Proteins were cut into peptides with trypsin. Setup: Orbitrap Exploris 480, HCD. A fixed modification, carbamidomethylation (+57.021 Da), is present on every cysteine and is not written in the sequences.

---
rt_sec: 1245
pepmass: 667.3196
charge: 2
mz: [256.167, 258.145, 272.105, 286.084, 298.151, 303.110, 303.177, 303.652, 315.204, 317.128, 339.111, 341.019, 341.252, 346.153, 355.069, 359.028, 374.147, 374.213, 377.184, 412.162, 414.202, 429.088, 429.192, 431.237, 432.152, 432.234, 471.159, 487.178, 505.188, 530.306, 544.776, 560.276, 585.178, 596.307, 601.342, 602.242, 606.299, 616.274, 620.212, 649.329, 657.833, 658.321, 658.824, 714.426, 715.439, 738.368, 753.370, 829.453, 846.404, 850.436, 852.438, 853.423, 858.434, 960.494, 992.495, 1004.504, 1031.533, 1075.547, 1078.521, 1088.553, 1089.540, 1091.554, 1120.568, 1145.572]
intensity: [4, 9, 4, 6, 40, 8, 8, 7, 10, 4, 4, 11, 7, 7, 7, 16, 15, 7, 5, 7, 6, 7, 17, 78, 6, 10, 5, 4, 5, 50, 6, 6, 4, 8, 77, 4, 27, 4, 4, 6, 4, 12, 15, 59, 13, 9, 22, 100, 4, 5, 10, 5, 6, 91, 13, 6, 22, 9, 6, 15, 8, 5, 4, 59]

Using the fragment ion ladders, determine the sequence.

With a charge of 2+, the precursor at m/z 667.3196 amounts to 1332.625 Da as a neutral molecule.

y-ion ladder, read starting at the C-terminus, from H2O plus a proton (19.018):
y2 303.177: +284.159 = a gap that fits Q + R (order open)
y3 374.213: +71.036 = A
y4 431.237: +57.024 = G
y5 530.306: +99.069 = V
y6 601.342: +71.036 = A
y7 714.426: +113.084 = L/I
y8 829.453: +115.027 = D
y9 960.494: +131.041 = M
y10 1031.533: +71.039 = A
y11 1088.553: +57.020 = G
y12 1145.572: +57.019 = G
Last y -> MH+ (whole peptide): 188.06 = a gap that fits G + M, or S + T (order open)

b ladder, read from the N-terminal end, beginning with a proton (1.007):
b ion 303.110: +302.103 = an unassigned stretch
b ion 374.147: +71.037 = A
b ion 505.188: +131.041 = M
b ion 620.212: +115.024 = D

These steps get as far as {188.06}GGAMDLAVGA{284.159}, leaving the gaps open. L = Leu or Ile.

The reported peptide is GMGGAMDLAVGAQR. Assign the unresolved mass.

188.06 Da is GM, whose residues add up to 188.062.
284.159 Da is QR, whose residues add up to 284.160.
Total: 1332.628 Da calculated, 1332.625 Da from the precursor.

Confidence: 99%
Identified fragments:
303.110 → b4
303.177 → y2
317.128 → internal MGGA
346.153 → a5
374.147 → b5
374.213 → y3
414.202 → y4-NH3
431.237 → y4
487.178 → b6-H2O
505.188 → b6
530.306 → y5
544.776 → y11(2+)
601.342 → y6
620.212 → b7
658.321 → prec-H2O(2+)
658.824 → prec-H2O(2+) M+1
714.426 → y7
829.453 → y8
960.494 → y9
1031.533 → y10
1088.553 → y11
1145.572 → y12